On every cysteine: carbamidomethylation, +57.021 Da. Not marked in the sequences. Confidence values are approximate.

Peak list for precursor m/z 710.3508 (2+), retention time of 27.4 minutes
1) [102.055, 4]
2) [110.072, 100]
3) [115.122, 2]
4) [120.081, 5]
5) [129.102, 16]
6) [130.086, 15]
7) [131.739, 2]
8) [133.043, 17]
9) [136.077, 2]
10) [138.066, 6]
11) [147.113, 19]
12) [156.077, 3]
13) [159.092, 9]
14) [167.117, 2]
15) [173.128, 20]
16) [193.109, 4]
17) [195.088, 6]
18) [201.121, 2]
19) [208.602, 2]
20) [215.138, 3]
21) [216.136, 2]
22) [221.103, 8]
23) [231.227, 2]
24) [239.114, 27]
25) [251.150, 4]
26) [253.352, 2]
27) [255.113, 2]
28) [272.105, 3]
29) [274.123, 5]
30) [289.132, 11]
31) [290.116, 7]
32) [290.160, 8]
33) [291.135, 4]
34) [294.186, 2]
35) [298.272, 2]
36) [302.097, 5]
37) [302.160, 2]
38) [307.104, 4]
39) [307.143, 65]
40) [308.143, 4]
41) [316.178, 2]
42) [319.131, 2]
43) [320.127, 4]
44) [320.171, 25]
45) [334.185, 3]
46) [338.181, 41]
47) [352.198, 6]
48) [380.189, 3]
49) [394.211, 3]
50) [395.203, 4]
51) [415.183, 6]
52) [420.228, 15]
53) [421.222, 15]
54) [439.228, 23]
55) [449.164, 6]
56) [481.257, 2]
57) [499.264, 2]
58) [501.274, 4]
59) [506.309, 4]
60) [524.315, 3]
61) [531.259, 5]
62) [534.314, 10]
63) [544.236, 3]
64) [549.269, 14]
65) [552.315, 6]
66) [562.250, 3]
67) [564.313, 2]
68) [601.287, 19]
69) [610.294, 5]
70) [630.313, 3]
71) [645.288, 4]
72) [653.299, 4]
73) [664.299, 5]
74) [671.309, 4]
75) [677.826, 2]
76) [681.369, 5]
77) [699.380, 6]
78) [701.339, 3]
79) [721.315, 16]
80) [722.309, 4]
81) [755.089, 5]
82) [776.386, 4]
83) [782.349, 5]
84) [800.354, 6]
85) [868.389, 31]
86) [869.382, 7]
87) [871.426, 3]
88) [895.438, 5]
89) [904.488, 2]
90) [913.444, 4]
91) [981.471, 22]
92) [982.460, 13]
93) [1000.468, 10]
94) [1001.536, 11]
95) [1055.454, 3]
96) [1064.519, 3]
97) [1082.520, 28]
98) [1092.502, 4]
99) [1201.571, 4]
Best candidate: SLHTLFGDELCK (0.99)
PTMs: only the fixed ones | Error: +0.5 ppm | Share of listed intensity explained: 77% | Protein: Albumin (ALB, P02769) | Protein positions: 89-100 | Taxon: Bos taurus | Precursor neutral mass: 1418.687 Da | Residues whose order the peaks leave open: S1-L2
What each peak is: 102.055 (Imm-E); 110.072 (Imm-H); 120.081 (Imm-F); 129.102 (y1-H2O); 130.086 (y1-NH3); 133.043 (Imm-C(cam)); 147.113 (y1); 173.128 (a2); 201.121 (b2); 215.138 (TL internal); 221.103 (HT-H2O internal); 239.114 (HT internal); 251.150 (LH internal); 274.123 (LC internal); 289.132 (y2-H2O); 290.116 (y2-NH3); 302.097 (GDE internal); 307.143 (y2); 320.171 (b3-H2O); 334.185 (LHT-H2O internal); 338.181 (b3); 352.198 (LHT internal); 415.183 (GDEL internal); 420.228 (y3); 421.222 (b4-H2O); 439.228 (b4); 449.164 (FGDE internal); 499.264 (HTLF internal); 524.315 (a5); 531.259 (y4-H2O); 549.269 (y4); 552.315 (b5); 601.287 (y10-H2O²⁺); 610.294 (y10²⁺); 664.299 (y5); 681.369 (b6-H2O); 699.380 (b6); 701.339 (precursor-H2O²⁺); 721.315 (y6); 868.389 (y7); 871.426 (b8); 981.471 (y8); 982.460 (b9-H2O); 1000.468 (b9); 1064.519 (y9-H2O); 1082.520 (y9); 1201.571 (y10-H2O)

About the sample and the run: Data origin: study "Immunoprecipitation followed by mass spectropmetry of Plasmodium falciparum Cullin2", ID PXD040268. The sample is from Plasmodium falciparum 3D7. Conditions of this sample: material: asexual blood-stage parasites (saponin-isolated); extract: anti-HA immunoprecipitate. The digestion used trypsin. Fragmentation was carried out by HCD, with Q Exactive HF as the instrument.